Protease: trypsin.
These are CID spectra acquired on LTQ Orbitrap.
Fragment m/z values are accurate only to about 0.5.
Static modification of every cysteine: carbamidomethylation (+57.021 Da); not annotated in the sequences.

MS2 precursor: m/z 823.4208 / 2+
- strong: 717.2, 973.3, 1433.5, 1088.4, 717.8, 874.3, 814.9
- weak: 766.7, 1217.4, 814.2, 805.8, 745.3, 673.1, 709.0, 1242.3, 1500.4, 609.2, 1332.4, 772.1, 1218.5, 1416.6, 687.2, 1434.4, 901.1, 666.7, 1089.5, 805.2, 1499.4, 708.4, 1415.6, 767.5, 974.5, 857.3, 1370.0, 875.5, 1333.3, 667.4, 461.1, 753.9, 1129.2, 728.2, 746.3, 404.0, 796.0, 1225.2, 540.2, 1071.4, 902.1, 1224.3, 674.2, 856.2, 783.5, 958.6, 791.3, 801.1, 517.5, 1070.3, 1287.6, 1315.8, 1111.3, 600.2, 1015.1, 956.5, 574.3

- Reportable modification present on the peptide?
  No reportable modification.

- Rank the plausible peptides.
  #1 IVTDEDVENNLKEK, high, 99%

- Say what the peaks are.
  717.2 is y12 2+, 973.3 is y8, 1433.5 is y12, 1088.4 is y9, 874.3 is y7, 766.7 is y13 2+, 1217.4 is y10, 814.2 is prec-H2O 2+, 745.3 is y6, 673.1 is b6, 1242.3 is b11, 609.2 is y10 2+, 1332.4 is y11, 772.1 is b7, 1218.5 is y10 isotope, 1434.4 is y12 isotope, 901.1 is b8, 666.7 is y11 2+, 1089.5 is y9 isotope, 1499.4 is b13, 1415.6 is y12-H2O, 857.3 is y7-NH3, 875.5 is y7 isotope, 1333.3 is y11 isotope, 1129.2 is b10, 728.2 is y6-NH3, 746.3 is y6 isotope, 404.0 is y3, 1225.2 is b11-NH3, 540.2 is b5-H2O, 1071.4 is y9-NH3, 902.1 is b8 isotope, 1224.3 is b11-H2O, 674.2 is b6 isotope, 856.2 is y7-H2O, 1070.3 is y9-H2O, 1111.3 is b10-H2O, 1015.1 is b9

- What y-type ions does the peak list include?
  y3, y6, y7, y8, y9, y10, y11, y12 and y13.

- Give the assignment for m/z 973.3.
  m/z 973.3 is due to y8, that is, the last 8 residues (VENNLKEK), charge 1+.

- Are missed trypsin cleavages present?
  1, on the C-terminal side of K12.

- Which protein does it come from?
  Trigger factor (tig, A0A2T5ILQ5), residues 132 to 145.